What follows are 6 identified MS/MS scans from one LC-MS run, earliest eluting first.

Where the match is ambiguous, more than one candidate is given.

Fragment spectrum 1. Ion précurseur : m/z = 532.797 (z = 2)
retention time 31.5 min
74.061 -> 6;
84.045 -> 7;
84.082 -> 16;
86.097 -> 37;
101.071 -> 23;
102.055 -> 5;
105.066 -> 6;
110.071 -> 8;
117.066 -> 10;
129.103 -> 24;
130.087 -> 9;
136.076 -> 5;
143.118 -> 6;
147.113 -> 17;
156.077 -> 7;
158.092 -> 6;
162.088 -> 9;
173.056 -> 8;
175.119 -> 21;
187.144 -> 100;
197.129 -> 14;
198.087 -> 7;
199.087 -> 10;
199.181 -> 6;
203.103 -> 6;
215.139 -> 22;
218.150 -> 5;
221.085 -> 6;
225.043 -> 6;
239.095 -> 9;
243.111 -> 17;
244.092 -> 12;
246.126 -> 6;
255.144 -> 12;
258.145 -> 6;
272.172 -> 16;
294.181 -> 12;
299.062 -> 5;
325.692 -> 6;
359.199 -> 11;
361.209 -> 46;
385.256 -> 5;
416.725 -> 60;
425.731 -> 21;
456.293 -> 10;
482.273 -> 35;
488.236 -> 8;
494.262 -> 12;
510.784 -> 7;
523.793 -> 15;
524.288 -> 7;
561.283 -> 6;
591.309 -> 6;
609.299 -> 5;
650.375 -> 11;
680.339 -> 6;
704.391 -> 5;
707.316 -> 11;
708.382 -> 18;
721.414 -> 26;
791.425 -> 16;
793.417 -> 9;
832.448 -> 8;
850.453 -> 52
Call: TLEAH[Carbamidomethyl]ALPR
Reliability: 90%
Neutral mass: 1063.579 Da | Order not shown by the fragments: none
Fragment ions:
74.061 -> 6 = a1;
84.045 -> 7 = imm. E-H2O;
84.082 -> 16 = ?;
86.097 -> 37 = imm. L/I;
101.071 -> 23 = ?;
102.055 -> 5 = imm. E;
105.066 -> 6 = ?;
110.071 -> 8 = imm. H;
117.066 -> 10 = ?;
129.103 -> 24 = ?;
130.087 -> 9 = ?;
136.076 -> 5 = ?;
143.118 -> 6 = ?;
147.113 -> 17 = ?;
156.077 -> 7 = ?;
158.092 -> 6 = y1-NH3;
162.088 -> 9 = ?;
173.056 -> 8 = ?;
175.119 -> 21 = y1;
187.144 -> 100 = a2;
197.129 -> 14 = b2-H2O;
198.087 -> 7 = ?;
199.087 -> 10 = ?;
199.181 -> 6 = ?;
203.103 -> 6 = ?;
215.139 -> 22 = b2;
218.150 -> 5 = ?;
221.085 -> 6 = ?;
225.043 -> 6 = ?;
239.095 -> 9 = ?;
243.111 -> 17 = ?;
244.092 -> 12 = ?;
246.126 -> 6 = ?;
255.144 -> 12 = y2-NH3;
258.145 -> 6 = ?;
272.172 -> 16 = y2;
294.181 -> 12 = ?;
299.062 -> 5 = ?;
325.692 -> 6 = y5 2+;
359.199 -> 11 = ?;
361.209 -> 46 = y6 2+;
385.256 -> 5 = y3;
416.725 -> 60 = y7-H2O 2+;
425.731 -> 21 = y7 2+;
456.293 -> 10 = y4;
482.273 -> 35 = y8 2+;
488.236 -> 8 = ?;
494.262 -> 12 = ?;
510.784 -> 7 = ?;
523.793 -> 15 = prec-H2O 2+;
524.288 -> 7 = prec-NH3 2+;
561.283 -> 6 = ?;
591.309 -> 6 = ?;
609.299 -> 5 = b5;
650.375 -> 11 = y5;
680.339 -> 6 = b6;
704.391 -> 5 = y6-NH3;
707.316 -> 11 = ?;
708.382 -> 18 = ?;
721.414 -> 26 = y6;
791.425 -> 16 = ?;
793.417 -> 9 = b7;
832.448 -> 8 = y7-H2O;
850.453 -> 52 = y7

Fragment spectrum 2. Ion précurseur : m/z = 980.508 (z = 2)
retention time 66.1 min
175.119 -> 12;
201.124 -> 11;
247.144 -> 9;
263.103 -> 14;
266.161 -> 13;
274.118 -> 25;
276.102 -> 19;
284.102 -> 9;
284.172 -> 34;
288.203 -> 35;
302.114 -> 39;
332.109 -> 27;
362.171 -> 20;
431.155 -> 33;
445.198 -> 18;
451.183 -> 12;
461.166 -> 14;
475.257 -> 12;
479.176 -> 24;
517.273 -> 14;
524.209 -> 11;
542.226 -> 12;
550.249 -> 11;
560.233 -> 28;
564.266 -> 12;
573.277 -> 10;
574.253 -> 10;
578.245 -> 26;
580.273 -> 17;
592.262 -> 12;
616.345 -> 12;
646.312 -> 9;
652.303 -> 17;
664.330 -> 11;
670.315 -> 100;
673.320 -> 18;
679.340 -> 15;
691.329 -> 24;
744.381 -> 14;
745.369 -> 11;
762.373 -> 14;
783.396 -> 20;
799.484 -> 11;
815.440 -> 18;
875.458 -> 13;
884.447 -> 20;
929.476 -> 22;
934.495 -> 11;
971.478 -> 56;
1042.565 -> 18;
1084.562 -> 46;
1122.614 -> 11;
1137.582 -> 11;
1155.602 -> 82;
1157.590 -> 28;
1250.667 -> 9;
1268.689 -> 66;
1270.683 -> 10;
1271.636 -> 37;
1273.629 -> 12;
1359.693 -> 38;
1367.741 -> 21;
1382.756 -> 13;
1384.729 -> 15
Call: ISEDFVIALSTLPSSDHK picked at isotope +1
Reliability: 99%
Neutral mass: 1959.001 Da (M+1 peak) | Order not shown by the fragments: I1-S2, E3-D4, P13-D16, H17-K18
Fragment ions:
175.119 -> 12 = ?;
201.124 -> 11 = b2;
247.144 -> 9 = int FV;
263.103 -> 14 = int DF;
266.161 -> 13 = y2-H2O;
274.118 -> 25 = ?;
276.102 -> 19 = ?;
284.102 -> 9 = ?;
284.172 -> 34 = y2;
288.203 -> 35 = ?;
302.114 -> 39 = ?;
332.109 -> 27 = int SED;
362.171 -> 20 = int DFV;
431.155 -> 33 = ?;
445.198 -> 18 = b4;
451.183 -> 12 = ?;
461.166 -> 14 = ?;
475.257 -> 12 = int DFVI;
479.176 -> 24 = int SEDF;
517.273 -> 14 = ?;
524.209 -> 11 = int PSSDH;
542.226 -> 12 = ?;
550.249 -> 11 = ?;
560.233 -> 28 = ?;
564.266 -> 12 = a5;
573.277 -> 10 = ?;
574.253 -> 10 = b5-H2O;
578.245 -> 26 = ?;
580.273 -> 17 = ?;
592.262 -> 12 = b5;
616.345 -> 12 = ?;
646.312 -> 9 = ?;
652.303 -> 17 = y6-H2O;
664.330 -> 11 = ?;
670.315 -> 100 = y6;
673.320 -> 18 = b6-H2O;
679.340 -> 15 = ?;
691.329 -> 24 = b6;
744.381 -> 14 = ?;
745.369 -> 11 = ?;
762.373 -> 14 = ?;
783.396 -> 20 = y7;
799.484 -> 11 = ?;
815.440 -> 18 = ?;
875.458 -> 13 = b8;
884.447 -> 20 = y8;
929.476 -> 22 = ?;
934.495 -> 11 = ?;
971.478 -> 56 = y9;
1042.565 -> 18 = ?;
1084.562 -> 46 = y10;
1122.614 -> 11 = ?;
1137.582 -> 11 = y11-H2O;
1155.602 -> 82 = y11;
1157.590 -> 28 = ?;
1250.667 -> 9 = y12-H2O;
1268.689 -> 66 = y12;
1270.683 -> 10 = ?;
1271.636 -> 37 = ?;
1273.629 -> 12 = ?;
1359.693 -> 38 = ?;
1367.741 -> 21 = y13;
1382.756 -> 13 = ?;
1384.729 -> 15 = ?

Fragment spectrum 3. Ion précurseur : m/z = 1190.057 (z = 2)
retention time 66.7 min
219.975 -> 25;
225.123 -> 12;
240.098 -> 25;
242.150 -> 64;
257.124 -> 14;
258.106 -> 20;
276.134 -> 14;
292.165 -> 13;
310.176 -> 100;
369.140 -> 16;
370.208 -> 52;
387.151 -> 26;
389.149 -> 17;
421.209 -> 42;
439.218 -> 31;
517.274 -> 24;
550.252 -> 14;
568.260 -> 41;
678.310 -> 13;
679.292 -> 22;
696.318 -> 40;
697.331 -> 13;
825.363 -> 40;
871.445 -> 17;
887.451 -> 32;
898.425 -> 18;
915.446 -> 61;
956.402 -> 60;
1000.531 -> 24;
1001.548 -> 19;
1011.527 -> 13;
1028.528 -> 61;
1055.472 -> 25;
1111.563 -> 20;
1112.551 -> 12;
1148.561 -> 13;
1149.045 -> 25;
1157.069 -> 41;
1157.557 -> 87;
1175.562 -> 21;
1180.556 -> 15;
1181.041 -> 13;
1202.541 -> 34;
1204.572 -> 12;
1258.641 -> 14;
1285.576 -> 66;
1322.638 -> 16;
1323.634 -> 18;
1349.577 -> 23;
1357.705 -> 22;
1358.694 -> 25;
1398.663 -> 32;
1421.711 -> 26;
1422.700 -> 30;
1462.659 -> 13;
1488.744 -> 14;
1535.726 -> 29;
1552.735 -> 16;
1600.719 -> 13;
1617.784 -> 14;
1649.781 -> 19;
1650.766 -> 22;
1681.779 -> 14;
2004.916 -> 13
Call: LQQFFNHIM[Oxidation]FVMEQEEYK picked at isotope +2
Reliability: 99%
Neutral mass: 2378.099 Da (M+2 peak) | Order not shown by the fragments: L1-Q2, F5-H7, Y17-K18
Fragment ions:
219.975 -> 25 = ?;
225.123 -> 12 = b2-NH3;
240.098 -> 25 = int EQ-H2O;
242.150 -> 64 = b2;
257.124 -> 14 = int QQ;
258.106 -> 20 = int EQ;
276.134 -> 14 = int QF;
292.165 -> 13 = y2-H2O;
310.176 -> 100 = y2;
369.140 -> 16 = int EQE-H2O;
370.208 -> 52 = b3;
387.151 -> 26 = int EQE;
389.149 -> 17 = int MEQ;
421.209 -> 42 = y3-H2O;
439.218 -> 31 = y3;
517.274 -> 24 = b4;
550.252 -> 14 = y4-H2O;
568.260 -> 41 = y4;
678.310 -> 13 = y5-H2O;
679.292 -> 22 = y5-NH3;
696.318 -> 40 = y5;
697.331 -> 13 = ?;
825.363 -> 40 = y6;
871.445 -> 17 = ?;
887.451 -> 32 = a7;
898.425 -> 18 = b7-NH3;
915.446 -> 61 = b7;
956.402 -> 60 = y7;
1000.531 -> 24 = a8;
1001.548 -> 19 = ?;
1011.527 -> 13 = ?;
1028.528 -> 61 = b8;
1055.472 -> 25 = y8;
1111.563 -> 20 = b9-CH4SO;
1112.551 -> 12 = ?;
1148.561 -> 13 = ?;
1149.045 -> 25 = ?;
1157.069 -> 41 = ?;
1157.557 -> 87 = b9-H2O;
1175.562 -> 21 = b9;
1180.556 -> 15 = ?;
1181.041 -> 13 = ?;
1202.541 -> 34 = y9;
1204.572 -> 12 = ?;
1258.641 -> 14 = b10-CH4SO;
1285.576 -> 66 = y10-CH4SO;
1322.638 -> 16 = b10;
1323.634 -> 18 = b10 isotope;
1349.577 -> 23 = y10;
1357.705 -> 22 = b11-CH4SO;
1358.694 -> 25 = ?;
1398.663 -> 32 = y11-CH4SO;
1421.711 -> 26 = b11;
1422.700 -> 30 = ?;
1462.659 -> 13 = y11;
1488.744 -> 14 = b12-CH4SO;
1535.726 -> 29 = b12-NH3;
1552.735 -> 16 = b12;
1600.719 -> 13 = ?;
1617.784 -> 14 = b13-CH4SO;
1649.781 -> 19 = ?;
1650.766 -> 22 = ?;
1681.779 -> 14 = b13;
2004.916 -> 13 = ?

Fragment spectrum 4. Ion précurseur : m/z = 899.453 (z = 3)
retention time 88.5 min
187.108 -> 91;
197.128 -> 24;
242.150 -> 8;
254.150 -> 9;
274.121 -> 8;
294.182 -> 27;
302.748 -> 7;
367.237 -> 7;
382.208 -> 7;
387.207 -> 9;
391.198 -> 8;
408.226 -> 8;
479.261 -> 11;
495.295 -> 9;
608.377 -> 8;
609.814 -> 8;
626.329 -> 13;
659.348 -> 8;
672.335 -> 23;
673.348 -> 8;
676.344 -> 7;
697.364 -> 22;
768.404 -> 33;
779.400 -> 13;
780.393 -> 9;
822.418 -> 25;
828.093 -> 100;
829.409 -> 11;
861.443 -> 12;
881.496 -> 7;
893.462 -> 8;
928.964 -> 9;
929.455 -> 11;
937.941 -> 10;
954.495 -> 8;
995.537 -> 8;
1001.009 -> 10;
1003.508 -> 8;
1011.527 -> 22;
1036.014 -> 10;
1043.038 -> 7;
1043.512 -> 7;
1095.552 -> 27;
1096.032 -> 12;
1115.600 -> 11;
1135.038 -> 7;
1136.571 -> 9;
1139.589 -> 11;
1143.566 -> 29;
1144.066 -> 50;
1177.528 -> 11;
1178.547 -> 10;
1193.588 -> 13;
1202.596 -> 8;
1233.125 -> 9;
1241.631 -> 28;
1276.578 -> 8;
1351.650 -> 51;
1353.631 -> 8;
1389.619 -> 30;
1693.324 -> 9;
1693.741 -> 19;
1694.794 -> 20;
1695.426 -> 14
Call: DVPVGQLLC[Carbamidomethyl]IIVPDQGSVAAFANFK and a calcium ion in place of two protons (+37.947 Da), position not fixed by the fragments
Reliability: 90%
Neutral mass: 2695.337 Da
Fragment ions:
187.108 -> 91 = a2;
197.128 -> 24 = ?;
242.150 -> 8 = int VAA;
254.150 -> 9 = int PVG;
274.121 -> 8 = ?;
294.182 -> 27 = y2;
302.748 -> 7 = ?;
367.237 -> 7 = ?;
382.208 -> 7 = int PVGQ;
387.207 -> 9 = int LLC[Carbamidomethyl];
391.198 -> 8 = y3-NH3;
408.226 -> 8 = y3;
479.261 -> 11 = y4;
495.295 -> 9 = int PVGQL;
608.377 -> 8 = int PVGQLL;
609.814 -> 8 = ?;
626.329 -> 13 = y5;
659.348 -> 8 = ?;
672.335 -> 23 = ?;
673.348 -> 8 = ?;
676.344 -> 7 = ?;
697.364 -> 22 = y6;
768.404 -> 33 = y7;
779.400 -> 13 = ?;
780.393 -> 9 = ?;
822.418 -> 25 = ?;
828.093 -> 100 = y23 3+;
829.409 -> 11 = ?;
861.443 -> 12 = ?;
881.496 -> 7 = ?;
893.462 -> 8 = prec-H2O 3+;
928.964 -> 9 = ?;
929.455 -> 11 = ?;
937.941 -> 10 = y17 2+;
954.495 -> 8 = y9;
995.537 -> 8 = ?;
1001.009 -> 10 = ?;
1003.508 -> 8 = ?;
1011.527 -> 22 = y10;
1036.014 -> 10 = ?;
1043.038 -> 7 = ?;
1043.512 -> 7 = ?;
1095.552 -> 27 = ?;
1096.032 -> 12 = ?;
1115.600 -> 11 = ?;
1135.038 -> 7 = y21-NH3 2+;
1136.571 -> 9 = ?;
1139.589 -> 11 = y11;
1143.566 -> 29 = y21 2+;
1144.066 -> 50 = y21 2+ isotope;
1177.528 -> 11 = ?;
1178.547 -> 10 = ?;
1193.588 -> 13 = ?;
1202.596 -> 8 = ?;
1233.125 -> 9 = y23-NH3 2+;
1241.631 -> 28 = y23 2+;
1276.578 -> 8 = ?;
1351.650 -> 51 = ?;
1353.631 -> 8 = ?;
1389.619 -> 30 = y13;
1693.324 -> 9 = ?;
1693.741 -> 19 = ?;
1694.794 -> 20 = ?;
1695.426 -> 14 = ?

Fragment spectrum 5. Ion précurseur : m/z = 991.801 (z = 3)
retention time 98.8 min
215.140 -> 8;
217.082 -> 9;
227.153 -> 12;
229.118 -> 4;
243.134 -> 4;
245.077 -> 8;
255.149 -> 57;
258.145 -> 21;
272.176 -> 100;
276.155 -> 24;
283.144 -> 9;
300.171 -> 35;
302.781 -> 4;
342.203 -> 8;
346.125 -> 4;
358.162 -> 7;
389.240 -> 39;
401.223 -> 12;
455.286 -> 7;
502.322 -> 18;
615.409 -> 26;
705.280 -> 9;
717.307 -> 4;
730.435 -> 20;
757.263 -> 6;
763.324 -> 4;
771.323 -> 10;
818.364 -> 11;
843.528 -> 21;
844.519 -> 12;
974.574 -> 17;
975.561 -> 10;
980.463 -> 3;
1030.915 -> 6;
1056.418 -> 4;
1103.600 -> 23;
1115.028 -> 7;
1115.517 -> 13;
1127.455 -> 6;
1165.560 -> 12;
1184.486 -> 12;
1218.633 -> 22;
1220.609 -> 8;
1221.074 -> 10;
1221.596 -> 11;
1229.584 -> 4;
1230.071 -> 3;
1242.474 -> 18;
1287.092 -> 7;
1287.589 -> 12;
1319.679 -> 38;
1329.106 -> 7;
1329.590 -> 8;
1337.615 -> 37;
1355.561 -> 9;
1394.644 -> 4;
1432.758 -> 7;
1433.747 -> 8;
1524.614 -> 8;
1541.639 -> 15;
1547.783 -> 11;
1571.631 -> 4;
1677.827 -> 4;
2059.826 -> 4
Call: WLTDQTSSDQIEDITDEMLDLIIEK + a sodium ion in place of a proton (+21.982 Da) (site open)
Reliability: 90%
Neutral mass: 2972.381 Da
Fragment ions:
215.140 -> 8 = int LT;
217.082 -> 9 = int TD;
227.153 -> 12 = ?;
229.118 -> 4 = int DI;
243.134 -> 4 = int IE;
245.077 -> 8 = int ED;
255.149 -> 57 = ?;
258.145 -> 21 = y2-H2O;
272.176 -> 100 = a2;
276.155 -> 24 = y2;
283.144 -> 9 = ?;
300.171 -> 35 = b2;
302.781 -> 4 = ?;
342.203 -> 8 = int LDL;
346.125 -> 4 = int TDE;
358.162 -> 7 = int IED;
389.240 -> 39 = y3;
401.223 -> 12 = b3;
455.286 -> 7 = int LDLI;
502.322 -> 18 = y4;
615.409 -> 26 = y5;
705.280 -> 9 = ?;
717.307 -> 4 = ?;
730.435 -> 20 = y6;
757.263 -> 6 = ?;
763.324 -> 4 = ?;
771.323 -> 10 = ?;
818.364 -> 11 = ?;
843.528 -> 21 = y7;
844.519 -> 12 = ?;
974.574 -> 17 = y8;
975.561 -> 10 = ?;
980.463 -> 3 = ?;
1030.915 -> 6 = ?;
1056.418 -> 4 = b9;
1103.600 -> 23 = y9;
1115.028 -> 7 = y19 2+;
1115.517 -> 13 = ?;
1127.455 -> 6 = ?;
1165.560 -> 12 = y20 2+;
1184.486 -> 12 = b10;
1218.633 -> 22 = y10;
1220.609 -> 8 = ?;
1221.074 -> 10 = y21-NH3 2+;
1221.596 -> 11 = ?;
1229.584 -> 4 = y21 2+;
1230.071 -> 3 = ?;
1242.474 -> 18 = ?;
1287.092 -> 7 = y22 2+;
1287.589 -> 12 = y22 2+ isotope;
1319.679 -> 38 = y11;
1329.106 -> 7 = y23-NH3 2+;
1329.590 -> 8 = ?;
1337.615 -> 37 = y23 2+;
1355.561 -> 9 = ?;
1394.644 -> 4 = ?;
1432.758 -> 7 = y12;
1433.747 -> 8 = ?;
1524.614 -> 8 = b13-NH3;
1541.639 -> 15 = b13;
1547.783 -> 11 = y13;
1571.631 -> 4 = ?;
1677.827 -> 4 = ?;
2059.826 -> 4 = ?

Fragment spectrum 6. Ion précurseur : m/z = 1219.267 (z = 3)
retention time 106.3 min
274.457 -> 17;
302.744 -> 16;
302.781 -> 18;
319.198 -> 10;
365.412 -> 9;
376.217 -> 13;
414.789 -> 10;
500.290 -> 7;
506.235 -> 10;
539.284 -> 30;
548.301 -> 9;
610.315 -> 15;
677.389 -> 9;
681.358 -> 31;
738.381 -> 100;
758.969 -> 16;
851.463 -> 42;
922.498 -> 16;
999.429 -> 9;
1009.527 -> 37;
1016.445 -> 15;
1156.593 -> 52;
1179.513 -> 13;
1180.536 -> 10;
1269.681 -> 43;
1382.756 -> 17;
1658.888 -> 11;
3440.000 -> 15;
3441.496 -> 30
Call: SSEVSSDNPIYGPFFGVMGAASAIIFSALGAAYGTAK picked at isotope +2
Reliability: 90%
Neutral mass: 3654.779 Da (M+2 peak) | Order not shown by the fragments: S1-I10, G12-A23, T35-K37
Fragment ions:
274.457 -> 17 = ?;
302.744 -> 16 = ?;
302.781 -> 18 = ?;
319.198 -> 10 = y3;
365.412 -> 9 = ?;
376.217 -> 13 = y4;
414.789 -> 10 = ?;
500.290 -> 7 = ?;
506.235 -> 10 = ?;
539.284 -> 30 = y5;
548.301 -> 9 = ?;
610.315 -> 15 = y6;
677.389 -> 9 = ?;
681.358 -> 31 = y7;
738.381 -> 100 = y8;
758.969 -> 16 = ?;
851.463 -> 42 = y9;
922.498 -> 16 = y10;
999.429 -> 9 = b10-NH3;
1009.527 -> 37 = y11;
1016.445 -> 15 = b10;
1156.593 -> 52 = y12;
1179.513 -> 13 = b11;
1180.536 -> 10 = ?;
1269.681 -> 43 = y13;
1382.756 -> 17 = y14;
1658.888 -> 11 = ?;
3440.000 -> 15 = ?;
3441.496 -> 30 = ?

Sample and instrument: Organism(s): Drosophila melanogaster. The sample: material: flight muscle. Enzymatic digestion was performed using trypsin. Fragmentation by HCD; spectra measured on Q Exactive HF.